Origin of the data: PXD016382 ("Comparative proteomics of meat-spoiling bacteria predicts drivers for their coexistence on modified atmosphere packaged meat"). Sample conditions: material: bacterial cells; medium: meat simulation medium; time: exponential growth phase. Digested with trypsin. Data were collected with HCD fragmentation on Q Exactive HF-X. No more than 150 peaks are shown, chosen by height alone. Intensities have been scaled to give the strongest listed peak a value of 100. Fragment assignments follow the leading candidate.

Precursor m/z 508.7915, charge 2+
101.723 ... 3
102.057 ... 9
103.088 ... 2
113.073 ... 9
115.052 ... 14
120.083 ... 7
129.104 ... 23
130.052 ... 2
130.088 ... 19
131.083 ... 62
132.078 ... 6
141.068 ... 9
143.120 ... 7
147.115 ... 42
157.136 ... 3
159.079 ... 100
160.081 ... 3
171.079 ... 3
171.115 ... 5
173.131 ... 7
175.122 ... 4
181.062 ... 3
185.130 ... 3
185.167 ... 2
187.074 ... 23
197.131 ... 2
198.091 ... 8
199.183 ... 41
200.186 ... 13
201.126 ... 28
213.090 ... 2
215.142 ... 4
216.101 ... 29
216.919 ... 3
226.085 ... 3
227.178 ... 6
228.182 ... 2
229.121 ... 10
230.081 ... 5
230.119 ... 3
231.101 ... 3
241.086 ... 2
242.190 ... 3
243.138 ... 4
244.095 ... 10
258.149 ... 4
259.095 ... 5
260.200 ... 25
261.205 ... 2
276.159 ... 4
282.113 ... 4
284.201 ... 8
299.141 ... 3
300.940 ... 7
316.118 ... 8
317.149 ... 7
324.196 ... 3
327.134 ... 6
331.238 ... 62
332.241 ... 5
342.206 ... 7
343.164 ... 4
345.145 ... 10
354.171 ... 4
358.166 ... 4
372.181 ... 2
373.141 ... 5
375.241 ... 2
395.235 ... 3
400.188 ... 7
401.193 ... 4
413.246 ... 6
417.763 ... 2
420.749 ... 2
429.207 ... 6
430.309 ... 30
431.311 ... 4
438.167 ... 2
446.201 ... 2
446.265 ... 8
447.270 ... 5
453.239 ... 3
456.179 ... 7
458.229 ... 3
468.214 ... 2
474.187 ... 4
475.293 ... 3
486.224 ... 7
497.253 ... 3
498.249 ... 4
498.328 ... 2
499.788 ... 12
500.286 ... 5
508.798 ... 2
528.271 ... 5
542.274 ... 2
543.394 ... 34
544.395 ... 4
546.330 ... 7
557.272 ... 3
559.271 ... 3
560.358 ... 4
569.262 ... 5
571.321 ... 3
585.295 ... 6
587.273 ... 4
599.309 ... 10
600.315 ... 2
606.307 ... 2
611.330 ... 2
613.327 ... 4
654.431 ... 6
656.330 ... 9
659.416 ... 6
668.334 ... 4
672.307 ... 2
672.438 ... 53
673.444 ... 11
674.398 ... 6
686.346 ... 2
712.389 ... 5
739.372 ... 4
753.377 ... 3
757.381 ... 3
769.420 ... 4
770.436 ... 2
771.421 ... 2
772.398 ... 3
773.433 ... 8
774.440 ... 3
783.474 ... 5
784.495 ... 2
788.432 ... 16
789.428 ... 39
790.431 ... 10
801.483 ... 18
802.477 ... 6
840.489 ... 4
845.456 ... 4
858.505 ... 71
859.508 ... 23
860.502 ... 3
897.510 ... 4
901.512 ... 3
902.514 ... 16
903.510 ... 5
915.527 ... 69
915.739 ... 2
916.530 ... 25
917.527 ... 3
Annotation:
- 147.12: y1
- 260.20: y2
- 331.24: y3
- 430.31: y4
- 543.39: y5
- 672.44: y6
- 801.48: y7
- 858.51: y8
- 915.53: y9
- 159.08: b2
- 216.10: b3
- 345.15: b4
- 474.19: b5
- 587.27: b6
- 686.35: b7
- 757.38: b8
- 129.10: y1-H2O
- 130.09: y1-NH3
- 242.19: y2-H2O
- 654.43: y6-H2O
- 783.47: y7-H2O
- 840.49: y8-H2O
- 420.75: y8-H2O(2+)
- 897.51: y9-H2O
- 141.07: b2-H2O
- 198.09: b3-H2O
- 327.13: b4-H2O
- 456.18: b5-H2O
- 569.26: b6-H2O
- 668.33: b7-H2O
- 739.37: b8-H2O
- 131.08: a2
- 317.15: a4
- 499.79: prec-H2O(2+)
- 115.05: internal GG
- 143.12: internal VA-CO
- 157.14: internal AL-CO
- 171.12: internal VA
- 185.13: internal AL
- 187.07: internal GE
- 215.14: internal EL-CO
- 226.09: internal GGE-H2O
- 231.10: internal EE-CO
- 241.09: internal EE-H2O
- 243.14: internal EL
- 244.10: internal GGE
- 259.10: internal EE
- 284.20: internal LVA
- 316.12: internal GEE
- 324.20: internal ELV-H2O
- 342.21: internal ELV
- 354.17: internal EEL-H2O
- 372.18: internal EEL
- 373.14: internal GGEE
- 413.25: internal ELVA
- 429.21: internal GEEL
- 102.06: E immonium
- 160.08: b2 isotope
- 261.21: y2 isotope
- 332.24: y3 isotope
- 431.31: y4 isotope
- 500.29: prec-H2O(2+) isotope
- 544.40: y5 isotope
- 673.44: y6 isotope
- 859.51: y8 isotope
- 916.53: y9 isotope
- 917.53: y9 2nd isotope
Possible peptides:
- TGGEELVALK | very high
Modified residues: none | Elemental formula: C44H77N11O16 | Theoretical neutral mass: 1015.5550 Da | Precursor mass error: +13.2 ppm | Explained intensity: 68% | Organism: Carnobacterium maltaromaticum | Order taken from the database: none